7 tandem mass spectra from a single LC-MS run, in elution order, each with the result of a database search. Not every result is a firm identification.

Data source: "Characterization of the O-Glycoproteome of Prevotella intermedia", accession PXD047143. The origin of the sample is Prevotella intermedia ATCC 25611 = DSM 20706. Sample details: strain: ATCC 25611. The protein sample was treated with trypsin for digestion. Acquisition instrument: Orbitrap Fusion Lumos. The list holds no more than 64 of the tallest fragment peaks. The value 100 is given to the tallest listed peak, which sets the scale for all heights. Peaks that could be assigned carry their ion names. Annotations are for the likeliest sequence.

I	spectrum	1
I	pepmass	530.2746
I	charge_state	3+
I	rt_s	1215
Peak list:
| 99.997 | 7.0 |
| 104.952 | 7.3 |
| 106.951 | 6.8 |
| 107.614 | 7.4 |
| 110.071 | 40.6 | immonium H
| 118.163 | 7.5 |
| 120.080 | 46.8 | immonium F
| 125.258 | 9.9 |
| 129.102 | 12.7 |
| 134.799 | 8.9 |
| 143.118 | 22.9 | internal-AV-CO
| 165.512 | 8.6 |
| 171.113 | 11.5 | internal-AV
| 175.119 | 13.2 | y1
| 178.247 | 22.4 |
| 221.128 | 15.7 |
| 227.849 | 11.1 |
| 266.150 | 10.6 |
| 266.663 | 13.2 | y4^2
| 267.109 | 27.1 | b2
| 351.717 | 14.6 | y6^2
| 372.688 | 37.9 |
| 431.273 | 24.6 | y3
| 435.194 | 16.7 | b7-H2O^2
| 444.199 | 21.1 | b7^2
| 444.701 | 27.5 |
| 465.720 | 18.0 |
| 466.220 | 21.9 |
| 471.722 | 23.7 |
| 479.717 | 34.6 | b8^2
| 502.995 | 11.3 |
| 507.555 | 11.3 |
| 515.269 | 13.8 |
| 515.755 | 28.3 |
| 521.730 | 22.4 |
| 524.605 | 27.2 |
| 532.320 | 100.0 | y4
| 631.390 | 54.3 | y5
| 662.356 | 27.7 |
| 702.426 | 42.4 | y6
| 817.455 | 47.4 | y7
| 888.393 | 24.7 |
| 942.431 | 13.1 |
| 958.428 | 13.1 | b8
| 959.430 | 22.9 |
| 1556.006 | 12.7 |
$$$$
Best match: HEKETFDAVTK[+57.0215]AR
Est. probability: 0.75
Competing matches: anything else 0.25
Neutral mass: 1587.802 Da

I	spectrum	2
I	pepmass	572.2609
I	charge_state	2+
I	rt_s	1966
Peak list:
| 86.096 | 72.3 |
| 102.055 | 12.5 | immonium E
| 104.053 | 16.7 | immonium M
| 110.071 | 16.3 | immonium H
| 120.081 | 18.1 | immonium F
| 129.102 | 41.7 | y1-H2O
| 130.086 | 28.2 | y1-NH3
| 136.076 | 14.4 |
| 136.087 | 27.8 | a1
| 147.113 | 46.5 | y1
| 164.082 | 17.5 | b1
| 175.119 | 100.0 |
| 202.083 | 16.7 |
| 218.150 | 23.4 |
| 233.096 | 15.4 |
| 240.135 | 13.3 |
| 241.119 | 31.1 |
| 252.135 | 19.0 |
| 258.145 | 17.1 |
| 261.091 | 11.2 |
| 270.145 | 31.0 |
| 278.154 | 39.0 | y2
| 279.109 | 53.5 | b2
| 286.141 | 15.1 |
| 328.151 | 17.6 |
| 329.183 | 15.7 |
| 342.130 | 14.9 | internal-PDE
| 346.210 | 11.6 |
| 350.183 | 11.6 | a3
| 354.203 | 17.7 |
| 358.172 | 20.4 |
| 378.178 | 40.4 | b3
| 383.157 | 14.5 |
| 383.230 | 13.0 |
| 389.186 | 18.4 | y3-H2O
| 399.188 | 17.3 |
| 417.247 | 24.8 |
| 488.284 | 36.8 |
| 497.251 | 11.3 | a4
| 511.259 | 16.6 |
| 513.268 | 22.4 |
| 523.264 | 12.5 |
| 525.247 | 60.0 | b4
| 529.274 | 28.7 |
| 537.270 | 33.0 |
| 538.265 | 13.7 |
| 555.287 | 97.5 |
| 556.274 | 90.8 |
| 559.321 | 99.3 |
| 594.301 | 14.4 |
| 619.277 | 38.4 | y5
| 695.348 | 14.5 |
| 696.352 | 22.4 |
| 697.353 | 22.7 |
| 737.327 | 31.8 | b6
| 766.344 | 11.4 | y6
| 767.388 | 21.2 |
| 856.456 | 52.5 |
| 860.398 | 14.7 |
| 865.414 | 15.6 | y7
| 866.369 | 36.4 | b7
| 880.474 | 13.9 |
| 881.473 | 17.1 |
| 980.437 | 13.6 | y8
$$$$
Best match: [+26.0157]-HDVFPDEMK
Est. probability: 0.85
Competing matches: anything else 0.15
Modified residues: an acetaldehyde adduct on the N-terminus; Bonds covered: 7 of 8; Neutral mass: 1142.507 Da

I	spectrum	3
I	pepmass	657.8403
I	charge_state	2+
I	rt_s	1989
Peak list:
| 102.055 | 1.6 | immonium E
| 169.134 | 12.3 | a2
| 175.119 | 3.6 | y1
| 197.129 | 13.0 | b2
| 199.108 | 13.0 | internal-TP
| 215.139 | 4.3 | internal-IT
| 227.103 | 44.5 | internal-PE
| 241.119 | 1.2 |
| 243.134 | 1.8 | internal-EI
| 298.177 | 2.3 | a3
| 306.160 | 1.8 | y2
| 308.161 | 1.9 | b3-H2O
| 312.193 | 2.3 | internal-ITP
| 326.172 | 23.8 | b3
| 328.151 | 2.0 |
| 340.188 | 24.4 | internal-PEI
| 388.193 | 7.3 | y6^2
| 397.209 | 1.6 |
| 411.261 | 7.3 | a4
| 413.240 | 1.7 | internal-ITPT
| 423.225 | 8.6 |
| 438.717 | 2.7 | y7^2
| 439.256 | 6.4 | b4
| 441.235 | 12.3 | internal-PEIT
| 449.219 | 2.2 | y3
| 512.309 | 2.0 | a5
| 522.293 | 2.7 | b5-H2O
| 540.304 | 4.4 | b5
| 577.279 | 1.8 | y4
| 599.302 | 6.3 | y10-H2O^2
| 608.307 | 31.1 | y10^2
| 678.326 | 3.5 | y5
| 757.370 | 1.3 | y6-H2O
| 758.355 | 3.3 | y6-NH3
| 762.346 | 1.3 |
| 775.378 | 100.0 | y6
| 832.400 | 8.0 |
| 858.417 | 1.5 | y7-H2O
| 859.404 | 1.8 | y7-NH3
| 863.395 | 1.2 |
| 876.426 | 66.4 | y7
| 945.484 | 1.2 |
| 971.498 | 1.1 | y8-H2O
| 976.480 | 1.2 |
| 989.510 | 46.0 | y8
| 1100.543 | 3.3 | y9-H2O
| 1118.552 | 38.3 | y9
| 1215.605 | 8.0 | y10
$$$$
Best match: VPEITPTQE[+14.0157]MR
Est. probability: 0.90
Competing matches: nothing close
Modified residues: methylation on E9; Bonds covered: 10 of 10; Neutral mass: 1313.666 Da

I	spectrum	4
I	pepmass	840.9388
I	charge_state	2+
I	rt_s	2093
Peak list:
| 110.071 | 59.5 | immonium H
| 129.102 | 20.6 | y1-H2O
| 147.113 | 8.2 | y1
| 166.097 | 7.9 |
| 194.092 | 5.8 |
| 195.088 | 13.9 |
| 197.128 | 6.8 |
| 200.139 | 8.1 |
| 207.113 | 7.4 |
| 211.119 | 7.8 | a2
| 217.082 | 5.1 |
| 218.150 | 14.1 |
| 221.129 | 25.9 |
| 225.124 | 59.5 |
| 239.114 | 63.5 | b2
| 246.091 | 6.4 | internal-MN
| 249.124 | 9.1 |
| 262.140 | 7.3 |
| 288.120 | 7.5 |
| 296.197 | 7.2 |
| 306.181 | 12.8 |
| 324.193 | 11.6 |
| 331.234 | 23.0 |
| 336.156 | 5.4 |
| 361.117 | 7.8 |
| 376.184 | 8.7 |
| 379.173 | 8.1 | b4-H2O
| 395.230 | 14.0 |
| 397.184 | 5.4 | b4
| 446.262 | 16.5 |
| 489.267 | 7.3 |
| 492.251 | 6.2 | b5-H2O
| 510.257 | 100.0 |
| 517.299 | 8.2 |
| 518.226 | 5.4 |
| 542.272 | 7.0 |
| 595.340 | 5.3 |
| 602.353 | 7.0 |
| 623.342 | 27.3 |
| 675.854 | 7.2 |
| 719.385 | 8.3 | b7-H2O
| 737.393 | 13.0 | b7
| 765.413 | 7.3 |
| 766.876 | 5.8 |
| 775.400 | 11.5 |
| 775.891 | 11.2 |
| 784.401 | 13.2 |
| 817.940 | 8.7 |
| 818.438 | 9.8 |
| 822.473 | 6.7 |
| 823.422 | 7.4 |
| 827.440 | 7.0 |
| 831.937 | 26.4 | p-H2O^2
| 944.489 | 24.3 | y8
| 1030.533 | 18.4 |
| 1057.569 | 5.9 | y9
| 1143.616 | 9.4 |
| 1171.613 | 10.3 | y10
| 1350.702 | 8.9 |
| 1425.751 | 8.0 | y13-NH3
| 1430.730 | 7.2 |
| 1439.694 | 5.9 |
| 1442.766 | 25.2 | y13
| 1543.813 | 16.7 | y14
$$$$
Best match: HTGTLNIKDVD[-18.0106]MNIK
Est. probability: 0.40
Competing matches: HTGTLNIKD[-18.0106]VDMNIK 0.30; anything else 0.30
The site of the modification is ambiguous.
Neutral mass: 1679.863 Da

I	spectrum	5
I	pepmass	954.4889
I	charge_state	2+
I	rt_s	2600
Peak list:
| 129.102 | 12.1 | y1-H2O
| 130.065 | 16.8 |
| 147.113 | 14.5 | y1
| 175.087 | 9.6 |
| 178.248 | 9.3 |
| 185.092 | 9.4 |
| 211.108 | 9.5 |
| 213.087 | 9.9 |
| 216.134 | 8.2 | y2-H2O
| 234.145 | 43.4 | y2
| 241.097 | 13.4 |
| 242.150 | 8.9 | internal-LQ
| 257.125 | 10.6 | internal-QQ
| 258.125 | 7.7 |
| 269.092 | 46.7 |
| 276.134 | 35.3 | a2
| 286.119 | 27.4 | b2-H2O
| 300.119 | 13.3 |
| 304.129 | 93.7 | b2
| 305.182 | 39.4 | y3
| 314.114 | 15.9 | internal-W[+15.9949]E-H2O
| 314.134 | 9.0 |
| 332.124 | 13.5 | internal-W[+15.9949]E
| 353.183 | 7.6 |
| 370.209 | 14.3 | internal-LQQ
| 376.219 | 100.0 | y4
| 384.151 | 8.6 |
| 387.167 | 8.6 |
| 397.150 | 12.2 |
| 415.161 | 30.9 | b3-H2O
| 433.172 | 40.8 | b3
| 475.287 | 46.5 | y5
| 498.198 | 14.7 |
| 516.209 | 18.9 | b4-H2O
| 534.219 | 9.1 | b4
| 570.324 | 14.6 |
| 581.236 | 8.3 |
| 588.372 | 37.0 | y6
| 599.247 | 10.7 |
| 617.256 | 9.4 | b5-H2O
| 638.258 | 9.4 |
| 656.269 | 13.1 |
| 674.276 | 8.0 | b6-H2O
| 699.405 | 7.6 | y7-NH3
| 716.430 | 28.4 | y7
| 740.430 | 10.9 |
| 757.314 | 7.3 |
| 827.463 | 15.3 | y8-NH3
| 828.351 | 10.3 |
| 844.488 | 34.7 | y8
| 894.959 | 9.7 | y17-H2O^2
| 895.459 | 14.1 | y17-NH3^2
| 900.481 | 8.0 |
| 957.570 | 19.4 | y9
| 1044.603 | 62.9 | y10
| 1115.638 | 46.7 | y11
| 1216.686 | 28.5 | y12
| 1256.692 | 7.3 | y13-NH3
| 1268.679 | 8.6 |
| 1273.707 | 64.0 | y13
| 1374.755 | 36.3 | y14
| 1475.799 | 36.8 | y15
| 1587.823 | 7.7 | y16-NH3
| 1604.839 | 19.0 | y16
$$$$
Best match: TW[+15.9949]ETTGTASLQQLVAASK
Est. probability: 0.35
Competing matches: TW[+15.9949]ETTGTASLQQIVAASK 0.35; anything else 0.30
The sequence fits with Ile and with Leu.
Neutral mass: 1906.963 Da

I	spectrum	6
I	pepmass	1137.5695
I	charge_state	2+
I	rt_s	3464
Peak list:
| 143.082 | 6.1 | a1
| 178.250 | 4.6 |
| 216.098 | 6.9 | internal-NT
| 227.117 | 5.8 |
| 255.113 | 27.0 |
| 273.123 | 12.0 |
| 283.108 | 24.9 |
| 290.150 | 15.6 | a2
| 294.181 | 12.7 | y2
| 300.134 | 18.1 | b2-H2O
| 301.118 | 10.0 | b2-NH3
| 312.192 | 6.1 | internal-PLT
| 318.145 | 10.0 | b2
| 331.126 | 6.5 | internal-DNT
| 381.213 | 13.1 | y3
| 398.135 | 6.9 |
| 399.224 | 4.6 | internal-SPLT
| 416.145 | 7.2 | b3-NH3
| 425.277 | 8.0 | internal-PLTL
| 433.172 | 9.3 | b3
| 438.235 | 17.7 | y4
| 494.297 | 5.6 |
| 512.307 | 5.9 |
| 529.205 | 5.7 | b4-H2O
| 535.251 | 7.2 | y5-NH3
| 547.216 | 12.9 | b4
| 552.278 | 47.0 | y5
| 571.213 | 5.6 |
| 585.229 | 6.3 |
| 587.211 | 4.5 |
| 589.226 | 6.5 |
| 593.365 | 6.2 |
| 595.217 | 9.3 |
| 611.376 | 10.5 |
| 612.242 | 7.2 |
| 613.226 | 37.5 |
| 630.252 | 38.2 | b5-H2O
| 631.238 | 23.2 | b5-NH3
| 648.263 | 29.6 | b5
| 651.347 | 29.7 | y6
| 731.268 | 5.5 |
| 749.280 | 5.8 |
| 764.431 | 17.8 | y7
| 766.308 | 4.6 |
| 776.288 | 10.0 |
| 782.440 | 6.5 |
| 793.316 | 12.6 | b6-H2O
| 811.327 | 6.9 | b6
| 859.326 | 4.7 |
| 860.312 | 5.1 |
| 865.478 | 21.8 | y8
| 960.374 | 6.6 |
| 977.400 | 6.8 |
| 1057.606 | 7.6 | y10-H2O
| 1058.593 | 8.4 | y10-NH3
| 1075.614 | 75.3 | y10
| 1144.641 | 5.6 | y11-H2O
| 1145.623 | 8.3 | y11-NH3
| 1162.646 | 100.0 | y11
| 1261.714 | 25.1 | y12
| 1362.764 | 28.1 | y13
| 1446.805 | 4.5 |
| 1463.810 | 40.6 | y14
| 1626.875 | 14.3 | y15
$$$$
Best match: [+42.0106]-QFDNTYTTVSPLTLVNGSFK
Est. probability: 0.80
Competing matches: anything else 0.20
Neutral mass: 2273.124 Da

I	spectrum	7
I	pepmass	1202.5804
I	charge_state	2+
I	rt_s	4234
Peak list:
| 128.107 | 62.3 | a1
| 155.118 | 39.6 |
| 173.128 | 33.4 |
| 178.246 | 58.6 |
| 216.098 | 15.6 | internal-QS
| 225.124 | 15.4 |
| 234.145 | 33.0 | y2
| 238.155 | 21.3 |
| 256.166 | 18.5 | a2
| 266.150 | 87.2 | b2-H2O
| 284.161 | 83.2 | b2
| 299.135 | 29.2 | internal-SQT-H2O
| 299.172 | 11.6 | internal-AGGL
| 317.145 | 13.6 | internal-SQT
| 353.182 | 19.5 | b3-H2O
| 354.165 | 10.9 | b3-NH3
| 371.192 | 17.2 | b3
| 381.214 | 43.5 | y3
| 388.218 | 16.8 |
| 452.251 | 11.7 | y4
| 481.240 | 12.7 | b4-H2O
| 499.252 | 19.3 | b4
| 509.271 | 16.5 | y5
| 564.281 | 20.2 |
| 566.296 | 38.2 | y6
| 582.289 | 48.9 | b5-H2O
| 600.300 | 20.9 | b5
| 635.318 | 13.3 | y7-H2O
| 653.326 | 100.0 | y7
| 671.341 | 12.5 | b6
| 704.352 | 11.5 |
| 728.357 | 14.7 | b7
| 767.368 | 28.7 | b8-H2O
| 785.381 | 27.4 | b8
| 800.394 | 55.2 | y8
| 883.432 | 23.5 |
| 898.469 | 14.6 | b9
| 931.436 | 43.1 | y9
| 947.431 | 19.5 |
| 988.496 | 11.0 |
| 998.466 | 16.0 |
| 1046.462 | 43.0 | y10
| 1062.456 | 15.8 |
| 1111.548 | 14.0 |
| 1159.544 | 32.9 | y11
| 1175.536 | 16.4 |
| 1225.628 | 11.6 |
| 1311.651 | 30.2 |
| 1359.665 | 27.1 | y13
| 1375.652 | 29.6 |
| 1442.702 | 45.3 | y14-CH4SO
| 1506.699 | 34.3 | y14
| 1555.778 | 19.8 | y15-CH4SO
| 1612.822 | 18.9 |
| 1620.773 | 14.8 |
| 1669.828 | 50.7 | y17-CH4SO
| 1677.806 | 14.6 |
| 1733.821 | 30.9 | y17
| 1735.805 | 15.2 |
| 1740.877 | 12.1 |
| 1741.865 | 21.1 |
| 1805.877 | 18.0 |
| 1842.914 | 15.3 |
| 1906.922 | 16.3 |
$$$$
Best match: [+42.0106]-LQSQTAGGLM[+15.9949]SLLDMFSGGAFSK
Est. probability: 0.85
Competing matches: anything else 0.15
Modified residues: acetylation on the N-terminus and oxidation on M10; Bonds covered: 19 of 22; Source protein: Protein translocase subunit SecY (secY, A0A0H5B617); Neutral mass: 2403.146 Da